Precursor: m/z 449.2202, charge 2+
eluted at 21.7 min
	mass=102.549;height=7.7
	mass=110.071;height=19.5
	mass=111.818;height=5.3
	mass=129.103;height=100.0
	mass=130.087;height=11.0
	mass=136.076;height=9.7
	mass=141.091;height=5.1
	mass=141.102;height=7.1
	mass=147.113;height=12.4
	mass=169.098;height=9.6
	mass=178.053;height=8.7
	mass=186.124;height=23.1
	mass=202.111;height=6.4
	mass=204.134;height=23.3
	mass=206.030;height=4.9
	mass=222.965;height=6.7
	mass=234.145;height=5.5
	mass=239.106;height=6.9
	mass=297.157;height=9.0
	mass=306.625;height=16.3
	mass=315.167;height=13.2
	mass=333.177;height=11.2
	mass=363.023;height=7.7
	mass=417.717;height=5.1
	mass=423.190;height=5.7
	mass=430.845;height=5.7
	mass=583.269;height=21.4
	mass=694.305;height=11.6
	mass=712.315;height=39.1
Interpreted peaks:
129.103	y1-H2O
130.087	y1-NH3
136.076	Y immonium
147.113	y1
169.098	b2-NH3
186.124	b2
204.134	y2
297.157	b3-H2O
315.167	b3
333.177	y3
583.269	y5
694.305	b6
712.315	y6
Putative peptide: GKESYEGK, almost certain
Mass error: +2.1 ppm
Intensity explained: 70%
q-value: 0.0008
Observed mass: 896.426 Da
Order not shown by the fragments: G1-K2, S4-Y5

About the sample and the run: The peptides result from digestion with trypsin. Which instrument and fragmentation? Q Exactive and HCD.